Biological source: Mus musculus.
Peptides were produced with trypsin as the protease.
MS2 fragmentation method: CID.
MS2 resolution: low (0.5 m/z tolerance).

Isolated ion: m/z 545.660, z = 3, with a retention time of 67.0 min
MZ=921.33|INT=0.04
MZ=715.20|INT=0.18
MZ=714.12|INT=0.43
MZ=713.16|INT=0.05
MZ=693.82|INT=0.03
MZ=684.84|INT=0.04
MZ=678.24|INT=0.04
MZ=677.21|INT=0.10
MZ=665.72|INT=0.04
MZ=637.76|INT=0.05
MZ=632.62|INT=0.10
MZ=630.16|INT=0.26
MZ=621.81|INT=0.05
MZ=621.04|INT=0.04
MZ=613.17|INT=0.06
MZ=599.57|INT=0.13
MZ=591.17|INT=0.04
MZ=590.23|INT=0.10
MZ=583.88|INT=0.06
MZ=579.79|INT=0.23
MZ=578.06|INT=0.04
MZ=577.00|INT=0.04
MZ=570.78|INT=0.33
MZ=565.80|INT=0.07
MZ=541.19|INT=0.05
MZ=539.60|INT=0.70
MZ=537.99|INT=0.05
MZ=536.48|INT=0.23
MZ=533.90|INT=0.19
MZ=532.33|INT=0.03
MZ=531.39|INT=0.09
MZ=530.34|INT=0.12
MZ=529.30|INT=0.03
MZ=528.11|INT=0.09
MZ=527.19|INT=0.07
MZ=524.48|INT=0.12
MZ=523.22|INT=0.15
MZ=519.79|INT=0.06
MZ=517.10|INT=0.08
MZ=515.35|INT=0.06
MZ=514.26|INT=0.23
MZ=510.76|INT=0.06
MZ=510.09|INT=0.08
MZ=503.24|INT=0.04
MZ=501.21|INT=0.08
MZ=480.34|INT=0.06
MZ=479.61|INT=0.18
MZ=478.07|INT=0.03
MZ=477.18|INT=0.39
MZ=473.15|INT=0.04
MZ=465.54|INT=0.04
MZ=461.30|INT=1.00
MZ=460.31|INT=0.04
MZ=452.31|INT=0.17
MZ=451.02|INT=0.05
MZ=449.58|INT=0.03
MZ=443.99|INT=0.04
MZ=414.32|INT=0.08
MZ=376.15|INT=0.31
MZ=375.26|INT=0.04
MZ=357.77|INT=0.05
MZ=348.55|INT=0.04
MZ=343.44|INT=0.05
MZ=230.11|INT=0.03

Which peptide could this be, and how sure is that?
(tmt)-FHSLPFSLTK(tmt)
Reliability: confident
Other candidates: none

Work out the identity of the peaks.
y6++ = 461.30 | parent-H2O+++ = 539.60 | b4 = 714.12 | y2 = 477.18 | b8-H2O++ = 570.78 | y1 = 376.15 | b9++ or y9++ = 630.16 | b8++ = 579.79 | b2 or b7-H2O++ = 514.26 | b4 isotope = 715.20 | b6++ = 479.61 | y6-H2O++ = 452.31 | b7++ = 523.22 | y4 = 677.21 | y3 = 590.23 | y6 = 921.33 | y3 isotope = 591.17 | y4 isotope = 678.24 | y2 isotope = 478.07

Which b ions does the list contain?
b4, b6, b7 and b8.